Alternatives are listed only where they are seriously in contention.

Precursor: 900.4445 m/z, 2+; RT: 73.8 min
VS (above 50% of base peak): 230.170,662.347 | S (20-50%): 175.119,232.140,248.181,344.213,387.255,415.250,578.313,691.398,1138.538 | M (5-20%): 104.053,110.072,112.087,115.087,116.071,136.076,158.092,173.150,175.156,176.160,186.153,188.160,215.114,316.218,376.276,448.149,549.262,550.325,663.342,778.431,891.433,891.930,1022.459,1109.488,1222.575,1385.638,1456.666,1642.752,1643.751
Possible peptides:
* (tmt)-NAYLSMNDISTEGR, 0.99
Modified residues: a TMT 6/10/11-plex tag on the N-terminus
Calculated monoisotopic mass: 1798.8723 Da
Protein match: Conglutinin (CGN1, P23805)
Protein's organism: Bos taurus
Peak annotations: 175.12 -> y1, 232.14 -> y2, 549.26 -> y5, 662.35 -> y6, 1022.46 -> y9, 1109.49 -> y10, 1222.58 -> y11, 1385.64 -> y12, 1456.67 -> y13, 344.21 -> b1, 415.25 -> b2, 578.31 -> b3, 691.40 -> b4, 778.43 -> b5, 1138.54 -> b8, 158.09 -> y1-NH3, 215.11 -> y2-NH3, 316.22 -> a1, 387.26 -> a2, 891.93 -> p-NH3++, 448.15 -> internal SMND, 104.05 -> immonium M, 112.09 -> immonium R-NH3, 136.08 -> immonium Y, 230.17 -> tag ion

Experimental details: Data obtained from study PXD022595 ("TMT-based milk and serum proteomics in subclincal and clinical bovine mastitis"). Sample organism: Bos taurus. Recorded for this sample: material: serum. The peptides come from proteins digested with trypsin. Instrument for these spectra: Q Exactive.